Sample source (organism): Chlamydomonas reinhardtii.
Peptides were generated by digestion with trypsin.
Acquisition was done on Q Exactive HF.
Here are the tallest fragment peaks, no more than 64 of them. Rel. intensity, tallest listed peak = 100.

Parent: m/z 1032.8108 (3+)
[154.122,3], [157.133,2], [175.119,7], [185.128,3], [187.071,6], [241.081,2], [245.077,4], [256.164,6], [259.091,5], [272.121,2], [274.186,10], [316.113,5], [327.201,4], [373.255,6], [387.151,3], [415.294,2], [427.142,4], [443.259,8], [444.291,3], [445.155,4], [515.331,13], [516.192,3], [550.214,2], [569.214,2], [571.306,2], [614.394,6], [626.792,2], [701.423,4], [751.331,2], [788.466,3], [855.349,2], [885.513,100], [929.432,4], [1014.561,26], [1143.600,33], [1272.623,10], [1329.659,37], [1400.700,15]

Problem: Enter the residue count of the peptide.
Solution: Peptide length = 33 residues.

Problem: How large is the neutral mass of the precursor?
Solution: 3095.411 Da = 3 × (m/z − 1.00728).

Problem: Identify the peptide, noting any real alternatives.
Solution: {"ALAASSSAGSGSAYAAEDEAGEEEPSSVAAVVR": 0.99}

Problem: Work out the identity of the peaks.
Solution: a2+ (157.13) | y1+ (175.12) | b2+ (185.13) | GE internal (187.07) | EE-H2O internal (241.08) | ED internal (245.08) | b3+ (256.16) | EE internal (259.09) | AAE internal (272.12) | y2+ (274.19) | AED internal (316.11) | b4+ (327.20) | y3+ (373.26) | AAED internal (387.15) | y9++ (443.26) | y4+ (444.29) | AEDE internal (445.16) | y5+ (515.33) | y6+ (614.39) | y7+ (701.42) | y8+ (788.47) | y9+ (885.51) | b12-H2O+ (929.43) | y10+ (1014.56) | y11+ (1143.60) | y12+ (1272.62) | y13+ (1329.66) | y14+ (1400.70)

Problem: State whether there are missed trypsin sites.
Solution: There are none.

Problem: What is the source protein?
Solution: SAP domain-containing protein (CHLRE_15g635650v5, A0A0M5MUP5), residues 1956 to 1988.

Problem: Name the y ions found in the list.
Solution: y1, y2, y3, y4, y5, y6, y7, y8, y9, y10, y11, y12, y13 and y14.

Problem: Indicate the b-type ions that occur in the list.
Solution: b2, b3 and b4.